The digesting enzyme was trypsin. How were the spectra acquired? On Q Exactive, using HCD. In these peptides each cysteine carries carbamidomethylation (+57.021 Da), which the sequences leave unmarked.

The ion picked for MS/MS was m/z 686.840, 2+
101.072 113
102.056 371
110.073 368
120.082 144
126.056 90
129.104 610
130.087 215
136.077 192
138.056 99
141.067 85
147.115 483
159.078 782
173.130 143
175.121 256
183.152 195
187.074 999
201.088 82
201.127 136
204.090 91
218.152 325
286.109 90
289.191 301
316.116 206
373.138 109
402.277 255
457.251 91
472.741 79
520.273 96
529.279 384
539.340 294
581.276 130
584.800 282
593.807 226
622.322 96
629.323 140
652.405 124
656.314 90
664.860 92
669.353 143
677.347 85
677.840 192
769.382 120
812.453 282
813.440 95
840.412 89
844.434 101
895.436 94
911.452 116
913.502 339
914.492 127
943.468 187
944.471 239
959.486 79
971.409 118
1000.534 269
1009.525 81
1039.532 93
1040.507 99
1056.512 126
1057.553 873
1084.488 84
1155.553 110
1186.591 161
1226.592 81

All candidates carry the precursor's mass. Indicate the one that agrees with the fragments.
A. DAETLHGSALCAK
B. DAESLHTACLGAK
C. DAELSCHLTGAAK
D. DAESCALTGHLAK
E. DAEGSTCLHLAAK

Option: E; peptide: DAEGSTCLHLAAK.

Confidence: secure, 99%
Ion assignments: 102.056 (E immonium); 110.073 (H immonium); 129.104 (y1-18); 130.087 (y1-17); 147.115 (y1); 159.078 (a2); 187.074 (b2); 201.088 (internal AE); 201.127 (y2-17); 218.152 (y2); 289.191 (y3); 316.116 (b3); 373.138 (b4); 402.277 (y4); 457.251 (y8^2); 520.273 (y10-18^2); 529.279 (y10^2); 539.340 (y5); 584.800 (y11-18^2); 593.807 (y11^2); 629.323 (y12^2); 652.405 (y6); 677.840 (parent-18^2); 812.453 (y7); 913.502 (y8); 971.409 (b9); 1000.534 (y9); 1039.532 (y10-18); 1040.507 (y10-17); 1057.553 (y10); 1084.488 (b10); 1186.591 (y11)